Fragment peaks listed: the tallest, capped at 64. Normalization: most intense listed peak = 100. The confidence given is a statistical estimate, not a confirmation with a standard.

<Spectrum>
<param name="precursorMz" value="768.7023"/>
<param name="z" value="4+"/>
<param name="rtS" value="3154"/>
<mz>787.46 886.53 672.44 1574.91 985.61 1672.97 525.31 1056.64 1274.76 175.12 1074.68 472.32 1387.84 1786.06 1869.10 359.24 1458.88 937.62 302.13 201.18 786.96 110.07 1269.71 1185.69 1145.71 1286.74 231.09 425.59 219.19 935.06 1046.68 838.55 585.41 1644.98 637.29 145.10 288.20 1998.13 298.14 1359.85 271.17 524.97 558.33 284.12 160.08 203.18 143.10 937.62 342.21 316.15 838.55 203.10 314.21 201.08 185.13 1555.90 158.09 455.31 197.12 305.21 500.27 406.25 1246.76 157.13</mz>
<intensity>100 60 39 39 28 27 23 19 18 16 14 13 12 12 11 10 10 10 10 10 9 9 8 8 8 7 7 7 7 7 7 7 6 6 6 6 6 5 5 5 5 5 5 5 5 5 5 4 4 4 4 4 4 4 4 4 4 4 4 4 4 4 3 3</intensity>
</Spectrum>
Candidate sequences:
- (itraq8)-TK(itraq8)VHAELADVLTEAVVDSILAIR - very high
Molecular formula: C123[13C]14H235N35[15N]2O41; Monoisotopic mass: 3070.7852 Da; Precursor error: -1.6 ppm; Species: Mus musculus; Observed mass: 3070.780 Da
Fragment ions:
ion	m/z
y1	175.12
y2	288.20
y3	359.24
y4	472.32
y5	585.41
y6	672.44
y7	787.46
y8	886.53
y9	985.61
y10	1056.64
y11	1185.69
y12	1286.74
y19	1998.13
b1	406.25
b2	838.55
b3	937.62
b4	1074.68
b5	1145.71
b6	1274.76
b6+++	425.59
b7	1387.84
b8	1458.88
b9+++	525.31
b10	1672.97
b10+++	558.33
b11	1786.06
y1-NH3	158.09
y2-NH3	271.17
y3-NH3	342.21
y12-NH3	1269.71
b9-H2O	1555.90
b12-H2O	1869.10
b12-H2O++	935.06
a4	1046.68
a6	1246.76
a7	1359.85
a10	1644.98
LA-CO internal	157.13
LA internal	185.13
AE internal	201.08
TE-CO internal	203.10
TE internal	231.09
TEA-H2O internal	284.12
DSI-H2O internal	298.14
TEA internal	302.13
VLT internal	314.21
DSI internal	316.15
H immonium	110.07

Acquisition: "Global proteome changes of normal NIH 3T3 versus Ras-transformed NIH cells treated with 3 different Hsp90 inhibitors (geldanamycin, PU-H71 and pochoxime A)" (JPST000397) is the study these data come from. Taxon: Mus musculus. Experimental condition: material: cultured fibroblast cells; time: 24 h treatment; medium: DMEM with 10% fetal bovine serum; mixed in run: normal NIH-3T3 and Ras-transformed NIH-3T3 cells treated with vehicle (DMSO), geldanamycin, PU-H71 or pochoxime A. Proteins were subjected to digestion with trypsin. The mass spectrometer used for acquisition was TripleTOF 5600.